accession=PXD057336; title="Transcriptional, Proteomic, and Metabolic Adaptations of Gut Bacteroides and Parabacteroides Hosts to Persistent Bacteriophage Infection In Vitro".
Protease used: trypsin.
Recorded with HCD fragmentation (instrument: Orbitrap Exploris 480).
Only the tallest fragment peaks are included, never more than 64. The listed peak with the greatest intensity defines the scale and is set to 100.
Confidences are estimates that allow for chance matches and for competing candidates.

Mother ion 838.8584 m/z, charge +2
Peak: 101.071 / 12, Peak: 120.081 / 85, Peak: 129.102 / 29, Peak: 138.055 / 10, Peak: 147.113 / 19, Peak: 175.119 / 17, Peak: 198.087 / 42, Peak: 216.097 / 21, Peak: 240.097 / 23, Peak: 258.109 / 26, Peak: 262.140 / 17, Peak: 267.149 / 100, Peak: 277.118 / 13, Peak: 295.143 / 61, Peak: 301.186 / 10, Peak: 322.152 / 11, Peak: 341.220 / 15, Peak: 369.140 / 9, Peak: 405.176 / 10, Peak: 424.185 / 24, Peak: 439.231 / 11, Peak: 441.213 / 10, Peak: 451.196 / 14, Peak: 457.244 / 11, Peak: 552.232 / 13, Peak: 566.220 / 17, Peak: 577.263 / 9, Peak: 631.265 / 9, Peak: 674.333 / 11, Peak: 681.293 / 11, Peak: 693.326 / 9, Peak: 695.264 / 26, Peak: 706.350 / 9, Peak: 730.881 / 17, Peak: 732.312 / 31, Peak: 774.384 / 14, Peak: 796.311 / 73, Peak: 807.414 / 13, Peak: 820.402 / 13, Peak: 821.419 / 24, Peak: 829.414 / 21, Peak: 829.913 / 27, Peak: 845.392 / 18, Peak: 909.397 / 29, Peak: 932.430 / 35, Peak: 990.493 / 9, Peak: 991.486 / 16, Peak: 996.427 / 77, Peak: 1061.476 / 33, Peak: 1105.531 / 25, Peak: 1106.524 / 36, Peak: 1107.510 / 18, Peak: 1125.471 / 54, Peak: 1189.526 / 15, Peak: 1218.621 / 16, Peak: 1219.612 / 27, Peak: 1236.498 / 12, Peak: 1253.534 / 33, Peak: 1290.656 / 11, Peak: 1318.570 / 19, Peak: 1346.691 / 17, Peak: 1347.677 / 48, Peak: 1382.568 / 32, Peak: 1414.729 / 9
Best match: FFEQESLTEDEM(ox)R
Est. probability: 99%
Modifications: oxidation on M12
Formula: C71H105N17O28S
Error: -0.8 ppm
Matched intensity: 59%
Backbone bonds with an ion: 11 of 12
Annotated peaks:
m/z 101.071: imm. Q
m/z 120.081: imm. F
m/z 175.119: y1
m/z 240.097: EQ-H2O internal
m/z 258.109: EQ internal
m/z 267.149: a2
m/z 277.118: FE internal
m/z 295.143: b2
m/z 322.152: y2
m/z 405.176: FEQ internal
m/z 424.185: b3
m/z 451.196: y3
m/z 566.220: y4
m/z 631.265: y5-CH4SO
m/z 695.264: y5
m/z 732.312: y6-CH4SO
m/z 796.311: y6
m/z 845.392: y7-CH4SO
m/z 909.397: y7
m/z 932.430: y8-CH4SO
m/z 996.427: y8
m/z 1061.476: y9-CH4SO
m/z 1125.471: y9
m/z 1189.526: y10-CH4SO
m/z 1236.498: y10-NH3
m/z 1253.534: y10
m/z 1318.570: y11-CH4SO
m/z 1382.568: y11